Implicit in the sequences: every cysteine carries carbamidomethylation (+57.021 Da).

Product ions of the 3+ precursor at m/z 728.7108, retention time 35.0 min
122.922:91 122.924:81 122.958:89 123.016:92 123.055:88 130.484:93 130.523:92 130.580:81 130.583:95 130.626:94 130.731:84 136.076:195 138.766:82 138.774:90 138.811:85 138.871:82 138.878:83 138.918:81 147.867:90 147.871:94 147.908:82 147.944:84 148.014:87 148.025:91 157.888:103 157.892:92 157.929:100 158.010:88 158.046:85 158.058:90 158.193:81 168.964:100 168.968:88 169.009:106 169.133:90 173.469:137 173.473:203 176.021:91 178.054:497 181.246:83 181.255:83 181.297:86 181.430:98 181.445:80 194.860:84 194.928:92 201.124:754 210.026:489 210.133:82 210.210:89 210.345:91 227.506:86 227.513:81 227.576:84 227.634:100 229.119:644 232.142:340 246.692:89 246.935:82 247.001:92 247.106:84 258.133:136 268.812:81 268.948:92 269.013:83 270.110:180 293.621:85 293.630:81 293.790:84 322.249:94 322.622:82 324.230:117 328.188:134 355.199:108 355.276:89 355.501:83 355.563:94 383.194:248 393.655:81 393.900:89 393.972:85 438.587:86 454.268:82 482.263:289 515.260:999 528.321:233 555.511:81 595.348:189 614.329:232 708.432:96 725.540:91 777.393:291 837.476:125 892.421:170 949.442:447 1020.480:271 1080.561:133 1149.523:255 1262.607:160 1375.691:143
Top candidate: DIVPGDIVLLEAGDYVPADGR [0.98]
Modifications: none; Chemical formula: C97H154N24O33; Mass error: -0.2 ppm; Bond coverage: 13 of 20; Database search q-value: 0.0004; Precursor neutral mass: 2183.111 Da; Stretches of unproven order: D1-I2, P4-G5, D6-V8, P17-D19, G20-R21
Matched peaks: 136.076 (imm Y); 201.124 (a_2); 229.119 (b_2); 232.142 (y_2); 258.133 (y_5^2); 270.110 (int. PGD); 328.188 (b_3); 383.194 (int. PGDI); 454.268 (a_5); 482.263 (b_5); 515.260 (y_5); 595.348 (int. PGDIVL); 614.329 (y_6); 777.393 (y_7); 892.421 (y_8); 949.442 (y_9); 1020.480 (y_10); 1149.523 (y_11); 1262.607 (y_12); 1375.691 (y_13)

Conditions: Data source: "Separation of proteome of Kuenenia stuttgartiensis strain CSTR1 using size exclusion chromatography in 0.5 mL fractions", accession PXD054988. Sample origin: Candidatus Kuenenia stuttgartensis. Conditions of this sample: run type: fraction series; strain: CSTR1; material: cell extract; extract: size exclusion fraction F4 (0.5 mL); fraction: F4. Cleaved with trypsin. Setup: Orbitrap Fusion, HCD.